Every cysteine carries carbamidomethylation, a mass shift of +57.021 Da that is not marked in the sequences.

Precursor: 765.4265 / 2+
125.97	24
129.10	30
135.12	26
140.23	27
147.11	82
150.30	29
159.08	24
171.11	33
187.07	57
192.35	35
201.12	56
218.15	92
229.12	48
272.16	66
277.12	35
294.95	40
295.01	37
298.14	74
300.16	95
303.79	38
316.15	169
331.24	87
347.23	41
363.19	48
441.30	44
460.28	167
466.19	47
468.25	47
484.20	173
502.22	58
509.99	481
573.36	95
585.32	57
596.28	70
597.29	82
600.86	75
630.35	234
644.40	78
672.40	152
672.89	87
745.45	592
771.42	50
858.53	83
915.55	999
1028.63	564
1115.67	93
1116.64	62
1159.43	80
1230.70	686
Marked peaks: 147.11 is y1+; 218.15 is y2+; 331.24 is y3+; 460.28 is y4+; 573.36 is y5+; 644.40 is y6+; 745.45 is y7+; 858.53 is y8+; 915.55 is y9+; 1028.63 is y10+; 1115.67 is y11+; 229.12 is b2+; 129.10 is y1-H2O+; 201.12 is a2+; 171.11 is internal LG; 272.16 is internal GIT
Shortlist:
1) DIWSLGITAIELAK, probability 0.90
Molecular formula: C71H116N16O21
Precursor mass error: -7.6 ppm
Explained intensity: 49%
Backbone bonds with an ion: 12 of 13
Order not shown by the fragments: D1-I2

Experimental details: The specimen is from Homo sapiens. Fragmentation technique: HCD.